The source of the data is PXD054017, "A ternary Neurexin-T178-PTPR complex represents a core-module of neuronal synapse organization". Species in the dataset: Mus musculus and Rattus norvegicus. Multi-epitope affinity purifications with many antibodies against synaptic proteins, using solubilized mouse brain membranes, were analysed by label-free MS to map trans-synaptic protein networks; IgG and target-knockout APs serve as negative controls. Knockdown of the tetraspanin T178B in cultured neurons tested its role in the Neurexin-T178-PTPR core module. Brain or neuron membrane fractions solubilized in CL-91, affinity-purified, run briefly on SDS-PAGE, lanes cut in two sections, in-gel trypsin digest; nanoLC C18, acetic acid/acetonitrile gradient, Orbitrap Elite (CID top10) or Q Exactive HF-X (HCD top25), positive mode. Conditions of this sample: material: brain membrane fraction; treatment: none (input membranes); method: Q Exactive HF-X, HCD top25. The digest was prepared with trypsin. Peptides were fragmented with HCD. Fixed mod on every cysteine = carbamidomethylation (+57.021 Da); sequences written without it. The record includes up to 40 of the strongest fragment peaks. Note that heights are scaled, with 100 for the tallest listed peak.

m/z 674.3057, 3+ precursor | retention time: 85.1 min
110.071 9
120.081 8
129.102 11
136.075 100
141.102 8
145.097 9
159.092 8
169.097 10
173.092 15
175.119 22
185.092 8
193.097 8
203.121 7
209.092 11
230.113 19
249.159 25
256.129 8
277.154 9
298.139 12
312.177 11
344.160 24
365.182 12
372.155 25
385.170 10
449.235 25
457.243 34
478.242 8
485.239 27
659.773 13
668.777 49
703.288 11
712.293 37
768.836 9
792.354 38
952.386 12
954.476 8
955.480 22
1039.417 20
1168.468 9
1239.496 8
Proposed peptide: [-17.0265]-QPYLLSPAESCPMDHHR, 99%
Mods: cyclisation to pyroglutamate on the N-terminus
Molecular formula: C87H129N25O27S2
Precursor mass error: +1.1 ppm
Bond coverage: 13 of 16
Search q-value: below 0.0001
Fragment matches: 110.071 Imm-H | 136.075 Imm-Y | 141.102 internal-PA-CO | 169.097 internal-PA | 175.119 y1 | 185.092 internal-SP | 209.092 b2 | 249.159 internal-YL-CO | 256.129 internal-SPA | 277.154 internal-YL | 298.139 internal-PAE | 312.177 y2 | 344.160 a3 | 372.155 b3 | 385.170 internal-SPAE | 449.235 y3 | 457.243 a4 | 485.239 b4 | 659.773 y11-H2O++ | 668.777 y11++ | 703.288 y12-H2O++ | 712.293 y12++ | 768.836 y13++ | 792.354 y6 | 952.386 y7 | 1039.417 y8 | 1168.468 y9 | 1239.496 y10